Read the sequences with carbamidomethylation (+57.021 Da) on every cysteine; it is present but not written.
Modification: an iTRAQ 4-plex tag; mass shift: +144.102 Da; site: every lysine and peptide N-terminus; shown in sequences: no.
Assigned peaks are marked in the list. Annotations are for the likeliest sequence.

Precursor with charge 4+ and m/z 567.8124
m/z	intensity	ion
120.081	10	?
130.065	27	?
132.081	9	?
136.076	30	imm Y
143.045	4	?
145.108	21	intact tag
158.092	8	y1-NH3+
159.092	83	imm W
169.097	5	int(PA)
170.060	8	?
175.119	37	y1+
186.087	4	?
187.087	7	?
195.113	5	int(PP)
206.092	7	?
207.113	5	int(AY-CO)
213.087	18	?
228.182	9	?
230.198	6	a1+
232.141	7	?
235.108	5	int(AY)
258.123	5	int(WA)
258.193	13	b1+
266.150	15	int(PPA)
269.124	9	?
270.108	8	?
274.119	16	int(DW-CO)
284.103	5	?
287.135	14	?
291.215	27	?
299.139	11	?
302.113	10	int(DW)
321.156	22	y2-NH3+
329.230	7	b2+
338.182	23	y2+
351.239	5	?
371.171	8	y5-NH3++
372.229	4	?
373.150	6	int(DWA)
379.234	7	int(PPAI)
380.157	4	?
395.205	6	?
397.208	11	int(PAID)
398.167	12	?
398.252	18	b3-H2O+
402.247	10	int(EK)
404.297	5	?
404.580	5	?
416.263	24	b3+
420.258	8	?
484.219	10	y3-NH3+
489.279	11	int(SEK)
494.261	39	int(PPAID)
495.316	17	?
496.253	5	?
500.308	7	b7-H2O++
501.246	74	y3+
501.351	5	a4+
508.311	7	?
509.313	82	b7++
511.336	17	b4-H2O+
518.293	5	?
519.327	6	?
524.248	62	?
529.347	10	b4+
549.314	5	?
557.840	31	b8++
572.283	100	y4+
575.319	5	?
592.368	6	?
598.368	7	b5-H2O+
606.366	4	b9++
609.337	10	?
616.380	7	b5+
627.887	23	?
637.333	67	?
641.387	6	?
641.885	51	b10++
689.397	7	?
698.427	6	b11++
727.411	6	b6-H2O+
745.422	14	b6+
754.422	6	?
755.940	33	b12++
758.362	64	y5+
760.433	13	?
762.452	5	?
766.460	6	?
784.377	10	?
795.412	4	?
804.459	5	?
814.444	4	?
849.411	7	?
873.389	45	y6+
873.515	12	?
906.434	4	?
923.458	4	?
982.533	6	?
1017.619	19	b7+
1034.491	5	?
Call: LASLSEKPPAIDWAYYR (0.99)
Mods: only the fixed ones; Formula: C101[13C]6H162N24[15N]2O28; Calculated monoisotopic mass: 2267.2194 Da; Precursor mass error: +0.5 ppm; Intensity explained: 65%; Taxon: Mus musculus

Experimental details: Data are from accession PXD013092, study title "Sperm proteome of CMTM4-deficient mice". Taxon: Mus musculus. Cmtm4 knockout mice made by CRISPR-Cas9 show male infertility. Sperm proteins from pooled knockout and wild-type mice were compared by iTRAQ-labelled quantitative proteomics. Recorded for this sample: material: sperm; itraq mix: Cmtm4 knockout and wild type. The protein sample was treated with trypsin for digestion. Data were collected on Q Exactive.